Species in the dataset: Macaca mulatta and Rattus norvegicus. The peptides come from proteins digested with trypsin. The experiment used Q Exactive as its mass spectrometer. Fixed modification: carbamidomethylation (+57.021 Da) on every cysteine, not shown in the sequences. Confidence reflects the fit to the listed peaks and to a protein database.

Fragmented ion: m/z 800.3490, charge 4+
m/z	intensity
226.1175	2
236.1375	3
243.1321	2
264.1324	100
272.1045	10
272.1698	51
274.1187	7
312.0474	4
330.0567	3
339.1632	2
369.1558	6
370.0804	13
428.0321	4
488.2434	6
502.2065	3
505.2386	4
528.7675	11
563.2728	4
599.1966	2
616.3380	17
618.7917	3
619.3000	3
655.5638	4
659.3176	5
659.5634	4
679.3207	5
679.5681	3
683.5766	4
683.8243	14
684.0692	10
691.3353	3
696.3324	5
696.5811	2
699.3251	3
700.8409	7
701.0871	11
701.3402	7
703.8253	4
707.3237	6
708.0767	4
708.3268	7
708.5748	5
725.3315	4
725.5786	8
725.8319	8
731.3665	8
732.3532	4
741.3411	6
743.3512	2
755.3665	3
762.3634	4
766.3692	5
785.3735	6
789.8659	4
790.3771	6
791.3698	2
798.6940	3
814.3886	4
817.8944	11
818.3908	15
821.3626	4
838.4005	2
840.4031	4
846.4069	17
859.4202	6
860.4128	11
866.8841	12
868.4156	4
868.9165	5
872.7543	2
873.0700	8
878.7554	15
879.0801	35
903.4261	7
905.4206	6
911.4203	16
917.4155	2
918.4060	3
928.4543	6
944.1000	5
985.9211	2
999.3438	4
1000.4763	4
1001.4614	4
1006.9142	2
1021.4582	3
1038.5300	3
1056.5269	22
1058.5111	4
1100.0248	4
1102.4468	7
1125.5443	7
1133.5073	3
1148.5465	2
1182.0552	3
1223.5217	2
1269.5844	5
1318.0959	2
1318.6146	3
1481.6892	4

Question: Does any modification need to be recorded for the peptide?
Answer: Yes. Modification list: phosphorylation on S3 and phosphorylation on S20.

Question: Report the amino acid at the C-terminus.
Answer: R = arginine.

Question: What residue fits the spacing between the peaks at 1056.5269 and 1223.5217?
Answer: gap=166.9948; residue=serine (S) with phosphorylation; residue mass=166.9984

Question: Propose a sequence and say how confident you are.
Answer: MAS(ph)PPPSGPPSAAHTPFHQS(ph)PVEDKSEPR
Posterior probability: 98%

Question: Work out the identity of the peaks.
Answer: 272.1045 is b3-98 | 272.1698 is y2 | 339.1632 is PPSG internal | 369.1558 is b4-98 | 370.0804 is b3 | 488.2434 is y4 | 528.7675 is y9^2 | 563.2728 is b6-98 | 616.3380 is y5 | 707.3237 is b8-98 | 708.0767 is y26^4 | 708.3268 is y26^4 iso1 | 708.5748 is y26^4 iso2 | 731.3665 is y6 | 798.6940 is y21^3 | 817.8944 is y14-98^2 | 818.3908 is y14-98^2 iso1 | 860.4128 is y7 | 866.8841 is y14^2 | 868.4156 is y15-98^2 | 868.9165 is y15-98^2 iso1 | 879.0801 is y24^3 | 911.4203 is y25^3 | 917.4155 is y15^2 | 1021.4582 is y17^2 | 1038.5300 is y9-18 | 1056.5269 is y9 | 1100.0248 is y20-98^2 | 1125.5443 is y10-98 | 1148.5465 is y21-98^2 | 1223.5217 is y10 | 1269.5844 is y23^2 | 1318.0959 is y24^2